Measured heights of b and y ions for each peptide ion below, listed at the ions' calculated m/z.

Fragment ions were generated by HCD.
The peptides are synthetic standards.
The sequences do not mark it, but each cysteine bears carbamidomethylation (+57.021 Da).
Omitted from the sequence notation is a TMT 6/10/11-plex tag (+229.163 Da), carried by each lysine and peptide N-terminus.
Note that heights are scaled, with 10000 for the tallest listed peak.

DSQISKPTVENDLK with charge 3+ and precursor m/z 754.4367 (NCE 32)
188.642 200 "y1++";
345.197 3101 "b1+";
376.276 2900 "y1+";
432.229 900 "b2+";
489.360 8398 "y2+";
559.335 10000 "b6++";
560.288 2200 "b3+";
572.824 800 "y8++";
604.387 1100 "y3+";
607.861 600 "b7++";
658.385 2700 "b8++";
673.372 2100 "b4+";
707.919 2700 "b9++";
718.430 2700 "y4+";
751.453 1200 "y9++";
760.404 1100 "b5+";
772.440 3201 "b10++";
794.969 2600 "y10++";
829.462 1600 "b11++";
847.472 2800 "y5+";
851.511 1400 "y11++";
886.975 8799 "b12++";
915.540 700 "y12++";
943.517 1300 "b13++";
946.541 1100 "y6+";
959.057 2700 "y13++";
1047.588 600 "y7+";
1117.662 900 "b6+";
1144.641 5298 "y8+";
1414.831 200 "b9+"

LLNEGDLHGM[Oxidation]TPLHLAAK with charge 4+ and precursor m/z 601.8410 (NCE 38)
343.254 1500 "b1+";
376.276 5601 "y1+";
384.750 1600 "y5++";
441.292 500 "y6++";
447.313 5098 "y2+";
456.338 900 "b2+";
489.819 800 "y7++";
518.350 10000 "y3+";
540.342 400 "y8++";
561.311 2000 "b8++";
570.381 1200 "b3+";
589.822 2000 "b9++";
591.977 400 "b14+++";
631.434 5601 "y4+";
642.371 1100 "y10++";
663.340 1000 "b10++";
699.424 700 "b4+";
710.900 500 "y11++";
713.864 2300 "b11++";
768.493 700 "y5+";
818.932 2400 "b13++";
824.956 2300 "y13++";
871.472 5698 "b6+";
984.556 1899 "b7+";
1121.615 300 "b8+"

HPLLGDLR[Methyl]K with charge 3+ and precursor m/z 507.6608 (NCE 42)
184.118 400 "b1++";
232.645 100 "b2++";
273.700 200 "y2++";
289.187 200 "b3++";
330.242 10000 "y3++";
367.229 6201 "b1+";
376.276 3101 "y1+";
387.755 200 "y4++";
431.753 300 "b6++";
464.282 800 "b2+";
577.366 1200 "b3+";
577.877 3101 "y8++";
659.477 900 "y3+";
690.450 200 "b4+";
831.525 200 "y5+";
862.498 1000 "b6+";
944.609 100 "y6+";
1057.693 100 "y7+";
1154.746 900 "y8+"

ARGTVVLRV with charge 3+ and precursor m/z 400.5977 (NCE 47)
118.086 600 "y1+";
229.158 2100 "b2++";
243.674 1000 "y4++";
257.669 500 "b3++";
274.187 900 "y2+";
301.207 3701 "b1+";
308.192 3000 "b4++";
343.732 10000 "y6++";
357.727 2800 "b5++";
387.271 9399 "y3+";
407.261 1200 "b6++";
450.293 200 "y8++";
457.308 400 "b2+";
486.340 5000 "y4+";
585.408 600 "y5+";
615.378 1000 "b4+";
686.456 1500 "y6+";
714.446 1400 "b5+";
743.477 700 "y7+";
813.514 200 "b6+"